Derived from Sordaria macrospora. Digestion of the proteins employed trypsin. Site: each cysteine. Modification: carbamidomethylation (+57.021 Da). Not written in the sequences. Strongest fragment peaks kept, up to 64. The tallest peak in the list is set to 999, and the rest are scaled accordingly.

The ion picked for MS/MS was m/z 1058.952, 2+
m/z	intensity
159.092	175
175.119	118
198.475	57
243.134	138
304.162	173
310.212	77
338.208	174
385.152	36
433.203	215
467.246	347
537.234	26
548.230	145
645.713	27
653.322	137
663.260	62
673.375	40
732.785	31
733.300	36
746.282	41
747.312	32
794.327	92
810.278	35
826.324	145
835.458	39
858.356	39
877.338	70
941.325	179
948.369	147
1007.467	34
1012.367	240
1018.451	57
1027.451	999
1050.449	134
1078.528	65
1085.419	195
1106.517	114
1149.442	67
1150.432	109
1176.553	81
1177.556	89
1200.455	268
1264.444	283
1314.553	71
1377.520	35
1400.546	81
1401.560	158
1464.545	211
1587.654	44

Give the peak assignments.
175.119: y1 +R; 304.162: y2 +E; 433.203: y3 +E; 548.230: y4 +D; 663.260: y5 +D; 810.278: y6 +M(ox); 941.325: y7 +M; 1012.367: y8 +A; 1149.442: y9 +H; 1264.444: y10 +D; 1377.520: y11 +I; 1464.545: y12 +S; 732.785: y12(2+); 338.208: b3 +(pyro)-QLI; 467.246: b4 +E; 653.322: b5 +W; 1176.553: b10; 948.369: y8-CH4SO; 1085.419: y9-CH4SO; 1200.455: y10-CH4SO; 310.212: a3; 1050.449: precursor-NH3(2+); 243.134: internal-IE; 159.092: imm W; 1177.556: b10 M+1

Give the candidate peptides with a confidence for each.
(pyro)-QLIEWSIDHAMM(ox)DDEER, 85%; alternatively (pyro)-QLIEWSIDHAM(ox)MDDEER, 15%
The doubt is over which residue is modified.

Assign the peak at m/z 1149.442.
The signal at m/z 1149.442 is annotated y9: the last 9 residues (HAMMDDEER), charge 1+.